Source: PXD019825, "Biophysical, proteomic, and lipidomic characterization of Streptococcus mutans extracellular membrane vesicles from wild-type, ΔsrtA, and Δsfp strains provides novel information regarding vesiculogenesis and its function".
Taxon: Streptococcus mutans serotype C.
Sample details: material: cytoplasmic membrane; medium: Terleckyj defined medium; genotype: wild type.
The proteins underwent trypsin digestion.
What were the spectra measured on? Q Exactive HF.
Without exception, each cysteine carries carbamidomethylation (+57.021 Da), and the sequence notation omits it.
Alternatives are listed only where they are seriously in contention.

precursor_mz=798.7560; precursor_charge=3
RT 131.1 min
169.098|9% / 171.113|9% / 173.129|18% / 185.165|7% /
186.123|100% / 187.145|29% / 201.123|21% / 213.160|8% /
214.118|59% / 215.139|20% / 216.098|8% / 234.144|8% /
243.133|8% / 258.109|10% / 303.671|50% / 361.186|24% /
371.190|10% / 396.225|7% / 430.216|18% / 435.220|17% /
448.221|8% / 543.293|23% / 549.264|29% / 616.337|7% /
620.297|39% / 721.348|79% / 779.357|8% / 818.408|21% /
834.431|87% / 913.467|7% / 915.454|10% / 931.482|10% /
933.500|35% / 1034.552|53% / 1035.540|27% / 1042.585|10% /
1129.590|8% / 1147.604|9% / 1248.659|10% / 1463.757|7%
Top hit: NVFSIQEISQTLTVLTANNSSK
Match confidence: very strong
Formula: C103H172N28O37 | Calculated monoisotopic mass: 2393.2438 Da | Precursor mass error: +1.0 ppm | Explained intensity: 84% | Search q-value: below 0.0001 | Organism: Streptococcus mutans | Measured neutral mass: 2393.246 Da | Order not shown by the fragments: N1-V2, I5-E7, S9-Q10, T11-L12, N19-S20, S21-K22
Peak identities: 186.123 -> a2, 834.431 -> y8, 721.348 -> y7, 214.118 -> b2, 1034.552 -> y10, 620.297 -> y6, 933.500 -> y9, 549.264 -> y5, 187.145 -> internal TL-CO, 361.186 -> b3, 543.293 -> b5-H2O, 818.408 -> b7, 201.123 -> internal SI, 215.139 -> internal TL, 173.129 -> internal SI-CO, 430.216 -> b4-H2O, 435.220 -> y4, 258.109 -> internal QE, 1248.659 -> y12, 931.482 -> b8, 371.190 -> internal IQE, 448.221 -> b4, 234.144 -> y2, 216.098 -> internal SQ, 243.133 -> internal EI, 213.160 -> internal VL, 1463.757 -> y14, 913.467 -> b8-H2O, 185.165 -> internal VL-CO, 616.337 -> y12-NH3++